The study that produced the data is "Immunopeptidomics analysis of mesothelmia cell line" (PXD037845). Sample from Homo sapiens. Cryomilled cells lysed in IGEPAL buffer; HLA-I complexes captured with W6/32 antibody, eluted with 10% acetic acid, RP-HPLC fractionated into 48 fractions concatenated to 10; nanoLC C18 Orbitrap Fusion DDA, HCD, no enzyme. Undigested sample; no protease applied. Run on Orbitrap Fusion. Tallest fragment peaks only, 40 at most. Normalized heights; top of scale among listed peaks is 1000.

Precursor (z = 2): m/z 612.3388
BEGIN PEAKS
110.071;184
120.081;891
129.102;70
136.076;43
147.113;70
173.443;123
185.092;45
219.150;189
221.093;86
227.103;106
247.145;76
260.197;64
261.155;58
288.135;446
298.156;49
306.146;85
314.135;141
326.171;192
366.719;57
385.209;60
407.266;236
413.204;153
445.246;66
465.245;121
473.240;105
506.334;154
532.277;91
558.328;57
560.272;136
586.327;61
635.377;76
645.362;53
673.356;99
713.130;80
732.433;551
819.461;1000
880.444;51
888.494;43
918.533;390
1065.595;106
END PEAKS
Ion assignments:
120.081 → imm. F
129.102 → y1-H2O
147.113 → y1
185.092 → internal-SP
219.150 → internal-FV-CO
227.103 → internal-PE
247.145 → internal-FV
260.197 → y2
288.135 → b3-H2O
306.146 → b3
314.135 → internal-SPE
326.171 → internal-PEV
366.719 → y6++
407.266 → y3
413.204 → internal-VSPE
473.240 → internal-PEVF
506.334 → y4
586.327 → internal-PEVFL
635.377 → y5
732.433 → y6
819.461 → y7
918.533 → y8
1065.595 → y9
Potential peptides:
  GTFVSPEVFLK	high, 99%
Chemical formula: C59H90N12O16 | Precursor error: +2.7 ppm | Share of listed intensity explained: 79% | Cleavages seen: 9 of 10 | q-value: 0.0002 | Source protein: Dynein axonemal assembly factor 5 (DNAAF5, Q86Y56) | Location: 428-438 | Species: Homo sapiens